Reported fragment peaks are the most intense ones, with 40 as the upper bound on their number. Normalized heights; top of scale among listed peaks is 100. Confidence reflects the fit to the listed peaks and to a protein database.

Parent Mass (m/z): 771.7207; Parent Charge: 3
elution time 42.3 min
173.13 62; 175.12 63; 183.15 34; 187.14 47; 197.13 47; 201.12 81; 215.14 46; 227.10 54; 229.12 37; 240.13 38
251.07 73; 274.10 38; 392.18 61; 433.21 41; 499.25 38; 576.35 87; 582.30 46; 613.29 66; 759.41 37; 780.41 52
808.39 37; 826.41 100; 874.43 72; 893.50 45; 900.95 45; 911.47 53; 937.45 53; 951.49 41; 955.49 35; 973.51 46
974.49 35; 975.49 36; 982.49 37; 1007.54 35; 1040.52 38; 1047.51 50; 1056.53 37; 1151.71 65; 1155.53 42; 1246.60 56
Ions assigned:
* 826.41 = y8
* 874.43 = b9
* 1246.60 = b13
* 937.45 = y9-NH3
* 973.51 = b10
* 900.95 = y17++
* 499.25 = y4
* 1056.53 = b11-H2O
* 759.41 = b8
* 808.39 = y8-H2O
* 955.49 = b10-H2O
ID: SPTIGGFVDVTGDLQGAQAHTEL, probability 90%
Formula: C100H157N27O36 | Error: +5.1 ppm | Intensity explained: 28% | Cleavages seen: 7 of 22 | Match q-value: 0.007 | Measured neutral mass: 2312.140 Da | Residues the ladder does not order: S1-G6, F7-V8, T11-D13, L14-Q15, G16-A19, H20-L23

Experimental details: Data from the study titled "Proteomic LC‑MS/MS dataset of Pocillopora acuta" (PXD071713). The sample comes from Pocillopora acuta. The sample: material: whole larvae (pool of 10); time: planula larva. Enzyme: trypsin. The mass spectrometer used was Q Exactive HF, with HCD as the fragmentation method.